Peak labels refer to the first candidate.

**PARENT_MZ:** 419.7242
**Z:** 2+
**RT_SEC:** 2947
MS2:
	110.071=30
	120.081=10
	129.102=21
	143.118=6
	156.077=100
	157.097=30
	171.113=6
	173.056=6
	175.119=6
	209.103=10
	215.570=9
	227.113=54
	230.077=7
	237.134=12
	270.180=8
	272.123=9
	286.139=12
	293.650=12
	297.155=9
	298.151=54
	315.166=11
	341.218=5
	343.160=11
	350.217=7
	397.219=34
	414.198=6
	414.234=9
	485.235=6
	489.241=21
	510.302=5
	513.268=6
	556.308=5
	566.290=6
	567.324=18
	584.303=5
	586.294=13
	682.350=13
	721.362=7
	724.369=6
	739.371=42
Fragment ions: y1 +H = 156.077, y2 +A = 227.113, y3 +A = 298.151, y4 +V = 397.219, y5 +L = 510.302, y6 +G = 567.324, y7 +D = 682.350, y8 +G = 739.371, b2 +VG = 157.097, b3 +D = 272.123, y2-H2O = 209.103, y8-H2O = 721.362, a2 = 129.102, GL-CO internal = 143.118, GL internal = 171.113, GD internal = 173.056, GDG internal = 230.077, GLV internal = 270.180, DGL internal = 286.139, GLVA internal = 341.218, GDGL internal = 343.160, immonium H = 110.071
Ranked matches:
- VGDGLVAAH (prob. 65%)
- VGDGIVAAH (prob. 30%)

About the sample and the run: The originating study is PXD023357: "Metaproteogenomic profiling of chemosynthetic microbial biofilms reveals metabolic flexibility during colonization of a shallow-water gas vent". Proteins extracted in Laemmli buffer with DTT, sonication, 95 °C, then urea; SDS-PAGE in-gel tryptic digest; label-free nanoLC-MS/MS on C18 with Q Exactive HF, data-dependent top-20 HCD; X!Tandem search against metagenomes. Digested with trypsin.